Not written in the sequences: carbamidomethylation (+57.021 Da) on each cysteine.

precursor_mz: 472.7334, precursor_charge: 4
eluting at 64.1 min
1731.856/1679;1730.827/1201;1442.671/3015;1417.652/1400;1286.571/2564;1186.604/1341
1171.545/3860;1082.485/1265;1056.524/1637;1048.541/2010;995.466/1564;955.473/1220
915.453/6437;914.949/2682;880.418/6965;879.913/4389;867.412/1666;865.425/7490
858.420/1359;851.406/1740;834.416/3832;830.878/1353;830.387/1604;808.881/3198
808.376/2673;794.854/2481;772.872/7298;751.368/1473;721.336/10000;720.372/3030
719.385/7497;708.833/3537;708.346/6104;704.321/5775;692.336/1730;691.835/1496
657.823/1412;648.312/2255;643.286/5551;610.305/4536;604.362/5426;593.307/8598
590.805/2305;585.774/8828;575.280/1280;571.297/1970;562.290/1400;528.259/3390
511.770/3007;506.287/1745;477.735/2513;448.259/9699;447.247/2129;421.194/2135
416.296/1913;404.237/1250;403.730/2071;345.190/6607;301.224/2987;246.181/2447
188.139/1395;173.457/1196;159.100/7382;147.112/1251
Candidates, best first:
1. LGLM(+15.99)RDDTLHETEDVK | 99%
Error: +0.1 ppm | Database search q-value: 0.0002 | Species: Mus musculus | Neutral mass: 1886.904 Da
Fragment annotation: 147.112 [y1], 188.139 [c2], 246.181 [y2], 301.224 [c3], 345.190 [z3], 421.194 [z7^2], 447.247 [c4-H], 448.259 [c4], 477.735 [z8^2], 528.259 [z9^2], 575.280 [z5], 585.774 [z10^2], 593.307 [c10^2], 604.362 [c5], 643.286 [z11^2], 657.823 [c11^2], 704.321 [z6], 708.346 [c12^2], 719.385 [c6], 721.336 [z12^2], 772.872 [c13^2], 794.854 [z13^2], 830.387 [c14^2], 834.416 [c7], 851.406 [z14^2], 879.913 [c15^2], 880.418 [c15^2 M+1], 955.473 [z8+H], 1048.541 [c9], 1056.524 [z9+H], 1171.545 [z10+H], 1286.571 [z11+H], 1442.671 [z12+H]

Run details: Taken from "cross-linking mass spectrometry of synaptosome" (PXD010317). Species sampled: Mus musculus. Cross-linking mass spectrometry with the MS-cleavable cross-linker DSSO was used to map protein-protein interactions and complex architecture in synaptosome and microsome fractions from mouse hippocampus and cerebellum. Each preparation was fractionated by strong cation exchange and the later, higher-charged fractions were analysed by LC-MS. Protein digestion was performed with trypsin. Spectra were recorded on LTQ Orbitrap Elite using ETD fragmentation.